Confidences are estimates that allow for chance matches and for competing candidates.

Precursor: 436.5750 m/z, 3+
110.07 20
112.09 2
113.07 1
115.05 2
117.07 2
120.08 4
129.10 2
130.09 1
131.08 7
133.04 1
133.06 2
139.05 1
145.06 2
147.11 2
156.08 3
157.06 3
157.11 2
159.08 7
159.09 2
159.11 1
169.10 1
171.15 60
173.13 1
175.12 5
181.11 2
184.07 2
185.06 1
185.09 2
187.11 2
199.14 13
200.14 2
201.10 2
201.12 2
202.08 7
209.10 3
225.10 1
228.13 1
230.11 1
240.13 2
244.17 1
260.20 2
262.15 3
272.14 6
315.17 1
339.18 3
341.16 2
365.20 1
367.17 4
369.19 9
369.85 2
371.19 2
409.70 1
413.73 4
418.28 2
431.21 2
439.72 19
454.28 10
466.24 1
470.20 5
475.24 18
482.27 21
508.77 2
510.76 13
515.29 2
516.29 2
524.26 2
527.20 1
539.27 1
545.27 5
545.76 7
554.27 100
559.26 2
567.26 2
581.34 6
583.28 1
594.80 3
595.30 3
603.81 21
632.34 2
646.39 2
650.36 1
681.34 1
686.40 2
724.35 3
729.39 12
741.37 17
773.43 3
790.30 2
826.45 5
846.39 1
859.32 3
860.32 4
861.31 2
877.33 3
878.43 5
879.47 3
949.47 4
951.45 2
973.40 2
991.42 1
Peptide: RDPLPPGWEIK, fairly confident
Elemental formula: C61H94N16O16 | Theoretical neutral mass: 1306.7034 Da | Error: -0.2 ppm | Explained intensity: 15% | Bonds covered: 7 of 10 | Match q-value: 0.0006 | Protein's organism: Homo sapiens | Neutral mass: 1306.703 Da | Specificity: one end was not made by the enzyme | Residues whose order the peaks leave open: R1-D2, G7-E9
Interpreted peaks: 112.09 [R-NH3 immonium] | 129.10 [y_1-H2O] | 130.09 [y_1-NH3] | 147.11 [y_1] | 159.09 [W immonium] | 260.20 [y_2] | 272.14 [b_2] | 365.20 [y_6++] | 369.19 [b_3] | 413.73 [y_7++] | 454.28 [a_4] | 482.27 [b_4] | 632.34 [y_5] | 729.39 [y_6] | 826.45 [y_7]

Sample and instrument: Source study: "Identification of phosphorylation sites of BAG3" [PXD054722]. Sample species: Homo sapiens. Conditions of this sample: strain: HEK293; material: cells; genotype: BAG3-FLAG + CaMKIIδ(D-S)-Myc overexpression; extract: anti-FLAG immunoprecipitate, BAG3 gel band, trypsin digest. Digested with trypsin. Measured on Q Exactive (HCD).